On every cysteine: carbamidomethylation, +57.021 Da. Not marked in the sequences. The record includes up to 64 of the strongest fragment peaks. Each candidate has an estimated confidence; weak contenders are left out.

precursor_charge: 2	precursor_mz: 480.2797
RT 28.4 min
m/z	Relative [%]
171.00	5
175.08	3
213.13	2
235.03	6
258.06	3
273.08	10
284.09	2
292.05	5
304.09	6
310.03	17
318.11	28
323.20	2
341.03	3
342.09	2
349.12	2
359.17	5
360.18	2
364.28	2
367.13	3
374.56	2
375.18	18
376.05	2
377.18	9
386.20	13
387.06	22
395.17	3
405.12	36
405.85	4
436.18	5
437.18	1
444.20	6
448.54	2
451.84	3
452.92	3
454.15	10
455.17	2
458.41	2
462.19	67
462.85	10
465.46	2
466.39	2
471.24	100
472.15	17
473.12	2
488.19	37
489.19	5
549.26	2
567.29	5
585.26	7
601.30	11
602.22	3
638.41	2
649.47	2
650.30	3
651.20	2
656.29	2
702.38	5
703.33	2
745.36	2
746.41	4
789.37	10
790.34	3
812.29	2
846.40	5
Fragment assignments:
* 171.00 = b2
* 175.08 = y1
* 258.06 = b3
* 304.09 = y2
* 341.03 = b4-H2O
* 359.17 = b4
* 375.18 = y3
* 376.05 = y3 13C
* 386.20 = y7-H2O++
* 395.17 = y7++
* 444.20 = a5
* 454.15 = b5-H2O
* 455.17 = b5-H2O 13C
* 471.24 = prec-H2O++
* 488.19 = y4
* 489.19 = y4 13C
* 567.29 = b6-H2O
* 585.26 = b6
* 601.30 = y5
* 602.22 = y5 13C
* 638.41 = b7-H2O
* 656.29 = b7
* 702.38 = y6
* 703.33 = y6 13C
* 789.37 = y7
* 790.34 = y7 13C
* 846.40 = y8
Possible peptides:
1) LGSTILAER | confident
Modified residues: none | Molecular formula: C41H74N12O14 | Monoisotopic mass: 958.5447 Da | Precursor error: +0.1 ppm | Bonds covered: 8 of 8 | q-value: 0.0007 | Observed mass: 958.545 Da | Order taken from the database: none

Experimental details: Conditions of this sample: run type: standard; material: synthetic tryptic peptide pool. Acquisition: CID on Orbitrap Fusion ETD. Expect fragment mass errors of up to 0.5 m/z. Sample: chemically synthesised peptides.